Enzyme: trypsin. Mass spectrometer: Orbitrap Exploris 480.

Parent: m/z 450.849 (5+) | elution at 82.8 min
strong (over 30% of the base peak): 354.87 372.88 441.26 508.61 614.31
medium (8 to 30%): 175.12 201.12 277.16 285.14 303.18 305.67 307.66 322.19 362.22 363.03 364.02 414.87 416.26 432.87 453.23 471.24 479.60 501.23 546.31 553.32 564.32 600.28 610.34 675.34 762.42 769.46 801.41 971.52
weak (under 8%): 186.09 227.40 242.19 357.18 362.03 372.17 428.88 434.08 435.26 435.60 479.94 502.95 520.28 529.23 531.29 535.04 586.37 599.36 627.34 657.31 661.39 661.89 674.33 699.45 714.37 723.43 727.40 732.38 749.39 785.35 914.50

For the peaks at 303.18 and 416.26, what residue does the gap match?
The gap comes to 113.08. The residue that fits is leucine or isoleucine (L/I), residue mass 113.08.

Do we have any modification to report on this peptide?
No, there is none to report.

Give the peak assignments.
- y1, 175.12
- internal IS, 201.12
- b2, 242.19
- y4^2, 277.16
- y2, 303.18
- y5^2, 305.67
- b6^2, 307.66
- internal AGDI, 357.18
- y6^2, 362.22
- y3, 416.26
- y11^3, 441.26
- y12^3, 479.60
- y13^3, 508.61
- y14^3, 546.31
- y4, 553.32
- y5, 610.34
- b6, 614.31
- y17^3, 627.34
- y11^2, 661.39
- y11^2 13C, 661.89
- y6, 723.43
- b7, 727.40
- y13^2, 762.42

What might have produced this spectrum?
#1 LKEAGDISDLRVTELGHIQR (0.99)

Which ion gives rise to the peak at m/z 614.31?
The peak at m/z 614.31 is the ion b6, which here means the first 6 residues (LKEAGD), charge 1+.